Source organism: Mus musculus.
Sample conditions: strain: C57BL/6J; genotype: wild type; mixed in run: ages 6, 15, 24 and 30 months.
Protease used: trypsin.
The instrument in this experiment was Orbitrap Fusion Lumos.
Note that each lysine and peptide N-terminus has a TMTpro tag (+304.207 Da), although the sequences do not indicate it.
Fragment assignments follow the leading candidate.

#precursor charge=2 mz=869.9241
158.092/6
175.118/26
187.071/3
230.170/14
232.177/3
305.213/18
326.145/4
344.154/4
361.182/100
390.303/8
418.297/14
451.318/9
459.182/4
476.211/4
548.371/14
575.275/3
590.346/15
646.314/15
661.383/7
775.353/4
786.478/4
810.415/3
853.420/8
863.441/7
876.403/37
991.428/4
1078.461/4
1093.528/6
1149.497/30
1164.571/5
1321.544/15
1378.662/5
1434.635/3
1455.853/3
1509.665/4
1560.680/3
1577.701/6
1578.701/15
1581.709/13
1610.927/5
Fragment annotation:
175.118,y1
361.182,y3
476.211,y4
575.275,y5
646.314,y6
775.353,y7
876.403,y8
991.428,y9
1078.461,y10
1149.497,y11
1321.544,y13
418.297,b1
590.346,b3
661.383,b4
863.441,b6
1093.528,b8
1164.571,b9
1378.662,b11
158.092,y1-NH3
344.154,y3-NH3
459.182,y4-NH3
390.303,a1
187.071,int. DA
305.213,whole tag
Rank 1: LGDASDTEAVDGER (0.99)
PTMs: only the fixed ones
Calculated monoisotopic mass: 1737.8342 Da
Explained intensity: 75%
Bond coverage: 11 of 13
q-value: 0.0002
Species: Mus musculus